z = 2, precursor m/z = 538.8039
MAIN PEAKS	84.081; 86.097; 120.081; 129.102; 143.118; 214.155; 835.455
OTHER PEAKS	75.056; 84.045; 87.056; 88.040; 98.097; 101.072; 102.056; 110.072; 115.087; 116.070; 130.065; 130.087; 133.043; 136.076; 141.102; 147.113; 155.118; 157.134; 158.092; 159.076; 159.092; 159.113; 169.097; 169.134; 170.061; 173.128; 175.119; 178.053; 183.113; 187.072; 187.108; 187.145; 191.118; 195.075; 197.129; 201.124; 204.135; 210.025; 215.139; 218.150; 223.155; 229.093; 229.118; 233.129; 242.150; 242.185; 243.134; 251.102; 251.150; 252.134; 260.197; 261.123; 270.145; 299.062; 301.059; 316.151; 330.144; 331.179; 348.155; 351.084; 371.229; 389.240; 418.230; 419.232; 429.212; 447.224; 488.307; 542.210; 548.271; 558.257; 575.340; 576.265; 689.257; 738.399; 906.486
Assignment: (+57.02)-IAPYSVEIK
Assignment confidence: very likely
Close rivals: none
Modified residues: carbamidomethylation on the N-terminus | Mass error: +1.8 ppm | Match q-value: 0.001 | From protein: DNA-dependent protein kinase catalytic subunit (PRKDC, P78527) | Position in protein: 100-108 | Neutral mass: 1075.593 Da
Peak annotations:
84.05 imm E-H2O
84.08 imm K-NH3
86.10 imm L/I
102.06 imm E
129.10 y1-H2O
130.09 y1-NH3
136.08 imm Y
141.10 internal AP-CO
143.12 a1
147.11 y1
159.11 internal SV-CO
169.10 internal AP
187.11 internal SV
201.12 internal VE-CO
214.16 a2
215.14 internal EI-CO
229.12 internal VE
233.13 internal PY-CO
242.15 b2
242.19 y2-H2O
243.13 internal EI
251.10 internal YS
260.20 y2
261.12 internal PY
316.15 internal SVE
330.14 internal PYS-H2O
348.16 internal PYS
371.23 y3-H2O
389.24 y3
418.23 y7++
447.22 internal PYSV
488.31 y4
575.34 y5
576.27 internal PYSVE
738.40 y6
835.46 y7
906.49 y8

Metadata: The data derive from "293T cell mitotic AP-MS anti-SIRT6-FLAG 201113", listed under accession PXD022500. Biological source: Homo sapiens. The study asks how SIRT6 and the anaphase-promoting complex (APC/C) regulate each other during mitosis. HEK293T cells stably expressing FLAG-tagged SIRT6 or an empty vector were arrested in mitosis with paclitaxel, and anti-FLAG immunoprecipitates were analysed by affinity purification mass spectrometry to find SIRT6 interaction partners. Conditions of this sample: strain: HEK293T; material: cells; treatment: paclitaxel (mitotic arrest); time: mitosis; medium: DMEM with 10% fetal bovine serum; extract: anti-FLAG immunoprecipitation, in-gel digest. The protease here was trypsin. MS/MS on Q Exactive HF, fragmentation by HCD.